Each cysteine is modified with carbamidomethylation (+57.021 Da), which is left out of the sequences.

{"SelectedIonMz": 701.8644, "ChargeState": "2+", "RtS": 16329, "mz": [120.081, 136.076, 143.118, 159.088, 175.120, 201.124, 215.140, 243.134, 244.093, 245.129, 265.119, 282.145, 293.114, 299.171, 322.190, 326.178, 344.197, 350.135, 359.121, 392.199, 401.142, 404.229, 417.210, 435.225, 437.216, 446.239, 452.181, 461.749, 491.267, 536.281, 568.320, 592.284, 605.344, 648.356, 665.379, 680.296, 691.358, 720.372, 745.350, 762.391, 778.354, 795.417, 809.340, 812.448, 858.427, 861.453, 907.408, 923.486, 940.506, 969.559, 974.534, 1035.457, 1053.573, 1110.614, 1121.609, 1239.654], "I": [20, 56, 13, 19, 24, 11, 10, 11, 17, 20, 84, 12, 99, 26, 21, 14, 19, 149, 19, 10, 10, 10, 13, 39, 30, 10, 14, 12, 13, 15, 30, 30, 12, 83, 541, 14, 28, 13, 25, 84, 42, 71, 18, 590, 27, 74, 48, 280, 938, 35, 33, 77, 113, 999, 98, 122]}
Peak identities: 175.120 y1; 322.190 y2; 568.320 y4; 665.379 y5; 812.448 y6; 940.506 y7; 1110.614 y9; 1239.654 y10; 293.114 b2; 350.135 b3; 404.229 y3-NH3; 648.356 y5-NH3; 795.417 y6-NH3; 923.486 y7-NH3; 265.119 a2; 245.129 internal FP; 299.171 internal GIQ; 344.197 internal PFV; 392.199 internal FPF; 446.239 internal GIQF; 491.267 internal FPFV; 120.081 F immonium; 136.076 Y immonium
Peptide: YEGIQFPFVFR
Confidence: firm
Close rivals: n/a
Theoretical neutral mass: 1401.7081 Da; Precursor mass error: +4.4 ppm; Bond coverage: 9 of 10; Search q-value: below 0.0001; Protein match: Putative transmembrane protein (BN1205_083770, B9QE60); Residues: 186-196; Organism: Toxoplasma gondii; Observed mass: 1401.714 Da; Order not shown by the fragments: F8-V9

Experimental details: Species in the dataset: Homo sapiens and Toxoplasma gondii RH. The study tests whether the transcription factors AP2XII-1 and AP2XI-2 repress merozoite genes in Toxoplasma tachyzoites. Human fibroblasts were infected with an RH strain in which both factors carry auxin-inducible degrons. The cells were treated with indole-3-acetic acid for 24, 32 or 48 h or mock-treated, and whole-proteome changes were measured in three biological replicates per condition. Sample details: strain: RH AP2XII-1 mAID / AP2XI-2 mAID; material: infected human foreskin fibroblast cells; genotype: AP2XII-1 and AP2XI-2 conditional double knockdown (auxin-inducible degron); treatment: indole-3-acetic acid (AP2 depletion); time: 48 h; medium: DMEM with 10% fetal bovine serum. The digestion used trypsin. Tandem mass spectra were obtained on Q Exactive HF.